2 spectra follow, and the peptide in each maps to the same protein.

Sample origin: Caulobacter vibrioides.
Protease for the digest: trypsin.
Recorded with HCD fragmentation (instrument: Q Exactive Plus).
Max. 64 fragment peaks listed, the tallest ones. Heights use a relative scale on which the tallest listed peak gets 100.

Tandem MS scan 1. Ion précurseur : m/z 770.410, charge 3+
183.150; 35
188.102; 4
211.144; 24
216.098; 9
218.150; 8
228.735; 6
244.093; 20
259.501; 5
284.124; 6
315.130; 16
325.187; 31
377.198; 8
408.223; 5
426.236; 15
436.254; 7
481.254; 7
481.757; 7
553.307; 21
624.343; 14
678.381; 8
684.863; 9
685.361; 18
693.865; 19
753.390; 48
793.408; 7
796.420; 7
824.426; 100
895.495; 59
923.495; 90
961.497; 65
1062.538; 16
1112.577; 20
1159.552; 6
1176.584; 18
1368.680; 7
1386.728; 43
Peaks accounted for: 183.150: PL-CO internal | 188.102: NT-CO internal | 211.144: PL internal | 216.098: NT internal | 218.150: y2 | 284.124: APD internal | 325.187: PLN internal | 377.198: b7^2 | 426.236: PLNT internal | 436.254: y4 | 481.254: y9^2 | 481.757: y9^2 13C | 553.307: b5 | 624.343: b6 | 678.381: y6 | 684.863: y13-H2O^2 | 685.361: y13-NH3^2 | 693.865: y13^2 | 753.390: b7 | 793.408: y7 | 824.426: b8 | 895.495: a9 | 923.495: b9 | 961.497: y9 | 1062.538: y10 | 1159.552: y11-NH3 | 1176.584: y11 | 1386.728: y13
Sequence: RIAPDAEAVPLNTPADLEAFAK
Confidence in the match: almost certain, 99%

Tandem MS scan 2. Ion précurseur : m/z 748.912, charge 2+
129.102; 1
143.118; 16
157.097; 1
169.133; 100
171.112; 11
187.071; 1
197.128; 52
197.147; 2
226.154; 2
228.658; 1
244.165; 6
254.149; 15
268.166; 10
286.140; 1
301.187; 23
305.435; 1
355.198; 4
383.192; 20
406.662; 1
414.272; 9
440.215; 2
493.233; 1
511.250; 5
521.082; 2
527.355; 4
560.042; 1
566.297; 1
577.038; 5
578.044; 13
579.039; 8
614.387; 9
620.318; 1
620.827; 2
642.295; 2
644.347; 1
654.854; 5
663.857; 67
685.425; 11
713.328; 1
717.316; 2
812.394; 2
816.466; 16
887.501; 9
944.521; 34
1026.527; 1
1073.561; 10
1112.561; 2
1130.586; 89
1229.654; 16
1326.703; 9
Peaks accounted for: 129.102: y1-H2O | 143.118: a2 | 157.097: VG internal | 169.133: VP-CO internal | 171.112: b2 | 187.071: GE internal | 197.128: VP internal | 226.154: y2-H2O | 244.165: y2 | 254.149: PVG internal | 268.166: b3 | 286.140: VGE internal | 301.187: y3 | 383.192: PVGE internal | 414.272: y4 | 440.215: PVGEG internal | 511.250: PVGEGA internal | 527.355: y5 | 614.387: y6 | 654.854: y14-H2O^2 | 663.857: y14^2 | 685.425: y7 | 812.394: b9 | 816.466: y8 | 887.501: y9 | 944.521: y10 | 1073.561: y11 | 1130.586: y12 | 1229.654: y13 | 1326.703: y14
Sequence: AVPVGEGAMASLIGPK
Confidence in the match: almost certain, 99%

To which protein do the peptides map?
Malonyl CoA-acyl carrier protein transacylase (CCNA_01746, A0A0H3C853).

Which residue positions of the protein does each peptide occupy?
AVPVGEGAMASLIGPK (126-141), RIAPDAEAVPLNTPADLEAFAK (291-312).

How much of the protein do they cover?
Residues covered: 38; residues in the protein: 314; coverage: 12%.